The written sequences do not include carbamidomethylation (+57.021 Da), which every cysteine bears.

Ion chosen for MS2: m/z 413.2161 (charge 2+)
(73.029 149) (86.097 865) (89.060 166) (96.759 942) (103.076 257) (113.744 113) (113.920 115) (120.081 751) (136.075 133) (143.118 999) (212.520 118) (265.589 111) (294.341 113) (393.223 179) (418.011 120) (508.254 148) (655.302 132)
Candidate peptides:
#1 GIFDAFR	probable, 90%
Mods: none
Calculated monoisotopic mass: 824.4181 Da
Mass error: -0.5 ppm
Share of listed intensity explained: 54%
Bond coverage: 2 of 6
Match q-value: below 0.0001
Measured neutral mass: 824.418 Da
Ions assigned: imm(L/I) at 86.097, imm(F) at 120.081, a2 at 143.118, y3 at 393.223, y4 at 508.254

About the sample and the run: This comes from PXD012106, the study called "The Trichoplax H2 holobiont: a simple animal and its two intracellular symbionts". Derived from Trichoplax sp. H2. Sample details: material: whole animals. Proteins were proteolysed with trypsin. Instrument: Q Exactive; fragmentation: HCD.